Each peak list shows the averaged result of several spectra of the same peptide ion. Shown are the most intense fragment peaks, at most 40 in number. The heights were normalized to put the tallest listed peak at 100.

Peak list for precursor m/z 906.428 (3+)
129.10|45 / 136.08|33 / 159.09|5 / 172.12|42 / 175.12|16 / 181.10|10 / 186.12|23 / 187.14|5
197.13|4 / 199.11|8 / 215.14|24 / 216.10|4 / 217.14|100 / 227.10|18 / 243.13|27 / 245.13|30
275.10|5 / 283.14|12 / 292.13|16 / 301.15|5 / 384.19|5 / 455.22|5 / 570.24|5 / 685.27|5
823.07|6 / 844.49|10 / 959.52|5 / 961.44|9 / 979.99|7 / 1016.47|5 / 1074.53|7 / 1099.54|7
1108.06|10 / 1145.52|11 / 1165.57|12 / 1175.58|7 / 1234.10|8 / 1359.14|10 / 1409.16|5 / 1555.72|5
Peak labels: 136.08 imm(Y), 175.12 y1+, 823.07 y21+++, 844.49 y7+, 959.52 y8+, 979.99 y17++, 1099.54 y19-NH3++, 1108.06 y19++, 1165.57 y20++, 1234.10 y21++, 1359.14 p++
Proposed peptide: SYHDQQGNAMQINRDDVSQIIER
Confidence in the match: 0.90
Modifications: none; Chemical formula: C111H177N37O41S; Calculated monoisotopic mass: 2716.2623 Da; Matched intensity: 21%; Backbone bonds with an ion: 7 of 22; Taxon: Escherichia coli

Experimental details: The sample was sourced from Escherichia coli. The spectra were recorded with HCD fragmentation.